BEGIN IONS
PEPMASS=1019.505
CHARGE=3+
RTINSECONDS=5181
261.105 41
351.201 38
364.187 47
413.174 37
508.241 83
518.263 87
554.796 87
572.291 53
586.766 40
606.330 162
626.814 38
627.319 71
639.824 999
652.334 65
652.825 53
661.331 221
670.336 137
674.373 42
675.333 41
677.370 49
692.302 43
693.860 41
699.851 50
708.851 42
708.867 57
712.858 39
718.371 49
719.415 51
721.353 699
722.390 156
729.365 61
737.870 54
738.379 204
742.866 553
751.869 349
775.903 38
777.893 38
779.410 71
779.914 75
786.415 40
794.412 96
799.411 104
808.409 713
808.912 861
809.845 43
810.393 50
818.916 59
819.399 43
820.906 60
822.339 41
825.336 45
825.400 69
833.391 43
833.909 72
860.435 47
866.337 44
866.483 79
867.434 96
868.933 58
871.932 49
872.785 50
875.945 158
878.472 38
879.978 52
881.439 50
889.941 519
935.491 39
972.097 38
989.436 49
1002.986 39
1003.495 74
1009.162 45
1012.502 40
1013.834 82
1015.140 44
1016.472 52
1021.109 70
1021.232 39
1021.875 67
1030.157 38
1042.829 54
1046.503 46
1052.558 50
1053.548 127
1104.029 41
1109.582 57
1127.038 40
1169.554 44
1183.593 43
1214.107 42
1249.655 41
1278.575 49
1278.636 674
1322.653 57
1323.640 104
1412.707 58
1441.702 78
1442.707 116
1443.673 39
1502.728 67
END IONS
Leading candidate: FEQLIGHSPVGSSYIYPEGEFLC(+57.02)IVSK
How sure: probable
Formula: C141H210N32O42S; Intensity explained: 64%; Cleavages seen: 11 of 26; Residues whose order the peaks leave open: F1-L4, I5-V10, G11-S12, P17-E18, G19-E20, C23-K27
Annotated peaks: 606.330 -> y5 | 719.415 -> y6 | 866.483 -> y7 | 1052.558 -> y9 | 1278.636 -> y11 | 639.824 -> y11²⁺ | 1441.702 -> y12 | 721.353 -> y12²⁺ | 777.893 -> y13²⁺ | 518.263 -> b4 | 554.796 -> b10²⁺ | 626.814 -> b12²⁺ | 670.336 -> b13²⁺ | 1502.728 -> b14 | 751.869 -> b14²⁺ | 808.409 -> b15²⁺ | 889.941 -> b16²⁺ | 1002.986 -> b18²⁺ | 1169.554 -> b21²⁺ | 351.201 -> y6-H2O²⁺ | 1322.653 -> b13-NH3 | 661.331 -> b13-H2O²⁺ | 742.866 -> b14-H2O²⁺ | 799.411 -> b15-H2O²⁺ | 881.439 -> b16-NH3²⁺ | 1013.834 -> precursor-NH3³⁺ | 364.187 -> int. SYI | 808.912 -> b15²⁺ 13C | 1003.495 -> b18²⁺ 13C | 1442.707 -> y12 13C

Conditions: Species: Adineta vaga. Sample conditions: material: whole animal soluble protein extract. Protease for the digest: trypsin. Data acquired on timsTOF Pro.